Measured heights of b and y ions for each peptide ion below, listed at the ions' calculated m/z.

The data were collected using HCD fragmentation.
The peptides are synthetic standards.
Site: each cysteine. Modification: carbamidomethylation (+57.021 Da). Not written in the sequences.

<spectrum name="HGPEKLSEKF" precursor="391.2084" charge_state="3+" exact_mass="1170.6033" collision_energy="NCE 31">
<mass_to_charge>166.086 195.088 275.143 292.140 294.181 331.685 375.201 376.221 421.183 423.224 439.722 489.269 503.769 510.256 517.779 549.278 623.340 662.362 751.435 878.437</mass_to_charge>
<relInt>63 86 5 4 71 36 4 6 100 12 6 7 21 85 14 58 23 8 5 6</relInt>
<assignment>"y1" "b2" "b5++" "b3" "y2" "b6++" "b7++" "y6++" "b4" "y3" "b8++" "y8++" "b9++" "y4" "y9++" "b5" "y5" "b6" "y6" "b8"</assignment>
</spectrum>

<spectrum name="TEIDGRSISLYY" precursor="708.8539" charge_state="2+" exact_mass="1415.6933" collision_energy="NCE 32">
<mass_to_charge>182.081 231.098 344.182 345.145 436.727 459.209 480.243 672.331 759.363 872.447 901.478 958.499 959.479 1072.563 1186.610 1235.627 1315.653</mass_to_charge>
<relInt>29 52 3 50 2 1 5 5 8 11 1 17 50 100 34 19 1</relInt>
<assignment>"y1" "b2" "b3" "y2" "b8++" "b4" "b9++" "b6" "b7" "b8" "y7" "y8" "b9" "b10" "y10" "b11" "y11"</assignment>
</spectrum>

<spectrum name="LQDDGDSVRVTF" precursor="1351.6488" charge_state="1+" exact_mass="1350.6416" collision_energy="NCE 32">
<mass_to_charge>242.150 522.303 621.372 644.252 708.404 731.284 880.452 986.454 995.479 1085.522 1110.506 1186.570</mass_to_charge>
<relInt>5 6 5 5 87 3 100 13 54 3 6 4</relInt>
<assignment>"b2" "y4" "y5" "b6" "y6" "b7" "y8" "b9" "y9" "b10" "y10" "b11"</assignment>
</spectrum>

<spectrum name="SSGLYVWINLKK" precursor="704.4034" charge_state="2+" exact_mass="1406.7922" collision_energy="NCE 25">
<mass_to_charge>147.113 175.071 232.093 275.208 345.177 388.292 502.335 508.240 532.319 588.861 607.309 615.419 617.371 660.887 793.388 801.498 900.567 906.472 1020.515 1063.630 1133.599 1176.714 1233.735 1261.694</mass_to_charge>
<relInt>14 7 34 13 39 5 22 31 15 13 19 26 51 11 10 94 86 6 2 100 8 5 10 2</relInt>
<assignment>"y1" "b2" "b3" "y2" "b4" "y3" "y4" "b5" "y8++" "y9++" "b6" "y5" "y10++" "y11++" "b7" "y6" "y7" "b8" "b9" "y8" "b10" "y9" "y10" "b11"</assignment>
</spectrum>